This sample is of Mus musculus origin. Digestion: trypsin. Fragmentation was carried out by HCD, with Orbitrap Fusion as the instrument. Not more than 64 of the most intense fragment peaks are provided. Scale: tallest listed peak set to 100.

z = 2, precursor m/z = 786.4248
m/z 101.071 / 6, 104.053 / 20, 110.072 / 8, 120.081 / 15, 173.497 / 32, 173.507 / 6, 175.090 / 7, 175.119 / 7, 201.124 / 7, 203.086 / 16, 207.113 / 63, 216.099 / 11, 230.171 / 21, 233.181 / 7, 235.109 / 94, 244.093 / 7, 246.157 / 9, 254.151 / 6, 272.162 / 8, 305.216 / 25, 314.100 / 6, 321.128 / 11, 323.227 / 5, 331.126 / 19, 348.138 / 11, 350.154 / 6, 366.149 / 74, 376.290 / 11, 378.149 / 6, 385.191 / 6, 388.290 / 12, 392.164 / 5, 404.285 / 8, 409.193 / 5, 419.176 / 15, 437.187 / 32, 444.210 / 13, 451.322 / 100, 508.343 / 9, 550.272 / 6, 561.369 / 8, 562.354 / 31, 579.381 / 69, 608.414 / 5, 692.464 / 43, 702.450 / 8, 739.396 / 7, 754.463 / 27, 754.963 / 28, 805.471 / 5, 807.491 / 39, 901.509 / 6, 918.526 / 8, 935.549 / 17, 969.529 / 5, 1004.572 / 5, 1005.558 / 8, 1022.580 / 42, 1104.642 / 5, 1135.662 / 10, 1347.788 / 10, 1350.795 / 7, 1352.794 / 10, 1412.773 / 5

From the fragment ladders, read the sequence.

Precursor (2+) at m/z 786.4248: neutral mass 1570.835 Da.

y ions in order from the C-terminus, measured from water plus a proton (19.018):
y1 451.322: +432.304 = K(+304.21)
y2 579.381: +128.059 = Q
y3 692.464: +113.083 = L/I
y4 807.491: +115.027 = D
y5 935.549: +128.058 = Q
y6 1022.580: +87.031 = S
y7 1135.662: +113.082 = L/I
Between the last y ion and the whole peptide (MH+): 436.18 = a stretch of undetermined residues

b ladder from the N-terminus, baseline proton = 1.007:
b2 235.109: +234.102 = possibly A + Y, or F + S, or H + P (order not shown)
b3 366.149: +131.040 = M
b4 437.187: +71.038 = A
b5 550.272: +113.085 = L/I

Reading, N- to C-terminus: [234.102 Da]MALSQDLQK(tmtpro) (unresolved stretches are given as masses). Read L as L or I.

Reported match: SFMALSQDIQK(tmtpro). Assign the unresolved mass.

- SF: calculated 234.100, observed 234.102
Total: 1570.835 Da calculated, 1570.835 Da from the precursor.

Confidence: confident
Explained peaks: 101.071 Q immonium, 104.053 M immonium, 120.081 F immonium, 175.090 internal-MA-CO, 201.124 internal-LS, 203.086 internal-MA, 207.113 a2, 216.099 internal-SQ, 235.109 b2, 244.093 internal-QD, 254.151 internal-ALS-H2O, 272.162 internal-ALS, 305.216 whole tag, 331.126 internal-SQD, 348.138 b3-H2O, 350.154 internal-FMA, 366.149 b3, 409.193 a4, 419.176 b4-H2O, 437.187 b4, 444.210 internal-LSQD, 451.322 y1, 550.272 b5, 561.369 y2-H2O, 562.354 y2-NH3, 579.381 y2, 692.464 y3, 807.491 y4, 918.526 y5-NH3, 935.549 y5, 1004.572 y6-H2O, 1005.558 y6-NH3, 1022.580 y6, 1135.662 y7